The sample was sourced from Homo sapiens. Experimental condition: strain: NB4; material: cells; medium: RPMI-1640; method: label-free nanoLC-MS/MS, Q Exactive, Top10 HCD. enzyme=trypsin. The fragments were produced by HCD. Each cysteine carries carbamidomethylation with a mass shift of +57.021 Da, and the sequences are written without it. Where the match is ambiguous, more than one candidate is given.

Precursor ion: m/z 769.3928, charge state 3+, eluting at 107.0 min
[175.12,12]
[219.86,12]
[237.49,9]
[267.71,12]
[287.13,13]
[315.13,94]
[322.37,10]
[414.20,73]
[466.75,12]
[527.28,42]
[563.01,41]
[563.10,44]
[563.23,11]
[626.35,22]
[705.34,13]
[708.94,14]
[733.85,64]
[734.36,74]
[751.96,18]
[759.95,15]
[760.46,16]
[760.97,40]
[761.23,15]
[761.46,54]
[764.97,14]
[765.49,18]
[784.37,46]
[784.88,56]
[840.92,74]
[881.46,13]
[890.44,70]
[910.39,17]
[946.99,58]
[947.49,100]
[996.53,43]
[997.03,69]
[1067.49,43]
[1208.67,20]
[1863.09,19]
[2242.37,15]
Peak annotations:
y1+ 175.12
y10+ 1067.49
y12++ 705.34
y13++ 733.85
y14++ 784.37
y15++ 840.92
y16++ 890.44
y17++ 946.99
y18++ 996.53
b3+ 315.13
b4+ 414.20
b5+ 527.28
b6+ 626.35
a3+ 287.13
y13++ 13C 734.36
y14++ 13C 784.88
y17++ 13C 947.49
y18++ 13C 997.03
Top hit: [+43.0058]-GDVVIVLTGWRPGSGFTNTMR
Reliability: high, 90%
Lower-ranked matches: -
Calculated mass: 2305.1637 Da
Precursor mass error: -3.1 ppm
Share of listed intensity explained: 69%
Backbone bonds with an ion: 9 of 20
From protein: Pyruvate kinase PKM (PKM, P14618)
Species: Homo sapiens
Stretches of unproven order: G1-V3, W10-R11, P12-M20